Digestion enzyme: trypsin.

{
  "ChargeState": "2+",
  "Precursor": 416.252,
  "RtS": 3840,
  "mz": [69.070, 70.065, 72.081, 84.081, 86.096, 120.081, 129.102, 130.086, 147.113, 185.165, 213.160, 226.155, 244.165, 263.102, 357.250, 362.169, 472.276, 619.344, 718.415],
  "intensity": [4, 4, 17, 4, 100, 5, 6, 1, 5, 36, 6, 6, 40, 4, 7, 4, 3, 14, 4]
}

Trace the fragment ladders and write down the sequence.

The precursor sits at m/z 416.252 with charge 2+, so the neutral mass is 830.489 Da.

y series, read from the C-terminus, beginning at water plus a proton (19.018):
y1 147.113: +128.095 = K
y2 244.165: +97.052 = P
y3 357.250: +113.085 = L/I
y4 472.276: +115.026 = D
y5 619.344: +147.068 = F
y6 718.415: +99.071 = V
Remaining mass between the last y ion and MH+: 113.08 = L/I

Peptide matched to the spectrum: IVFDLPK, computed mass 830.490 Da. The mass differences alone cannot distinguish L from I.

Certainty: very high, 99%
Peak assignments: 70.065 [Imm-P], 72.081 [Imm-V], 84.081 [Imm-K-NH3], 86.096 [Imm-L/I], 120.081 [Imm-F], 129.102 [y1-H2O], 130.086 [y1-NH3], 147.113 [y1], 185.165 [a2], 213.160 [b2], 226.155 [y2-H2O], 244.165 [y2], 263.102 [int. FD], 357.250 [y3], 362.169 [int. VFD], 472.276 [y4], 619.344 [y5], 718.415 [y6]